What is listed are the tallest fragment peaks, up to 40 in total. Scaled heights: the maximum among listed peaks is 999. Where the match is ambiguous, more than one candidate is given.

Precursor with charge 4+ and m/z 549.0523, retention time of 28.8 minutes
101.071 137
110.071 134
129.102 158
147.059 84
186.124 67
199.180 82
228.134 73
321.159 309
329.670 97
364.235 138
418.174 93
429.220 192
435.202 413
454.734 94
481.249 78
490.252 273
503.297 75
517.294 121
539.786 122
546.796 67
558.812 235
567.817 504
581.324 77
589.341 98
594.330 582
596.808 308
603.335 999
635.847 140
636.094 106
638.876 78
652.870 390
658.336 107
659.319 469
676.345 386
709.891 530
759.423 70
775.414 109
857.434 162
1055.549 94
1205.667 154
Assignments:
ion	m/z
y2 +C[Propionamide]K	321.159
y3 +N	435.202
y5 +QL	676.345
y6 +V	775.414
b3 +LLH	364.235
b9^2	517.294
b10^2 +T	567.817
b11 +A	1205.667
b11^2	603.335
b12^2 +V	652.870
b13^2 +N	709.891
b14^2 +V	759.423
y1-18	129.102
y3-17	418.174
y5-17	659.319
b10-18^2	558.812
b11-18^2	594.330
a2	199.180
VQ internal	228.134
immonium Q	101.071
immonium H	110.071
Proposed peptide: LLHDLDRGLTAVNVQLNC[Propionamide]K
How sure: fair, 75%
Neutral mass: 2192.180 Da

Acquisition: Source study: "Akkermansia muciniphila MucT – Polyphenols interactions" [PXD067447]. organism=Akkermansia muciniphila ATCC BAA-835. Digestion of the proteins employed trypsin. Spectra were recorded on Orbitrap Exploris 480 using HCD fragmentation.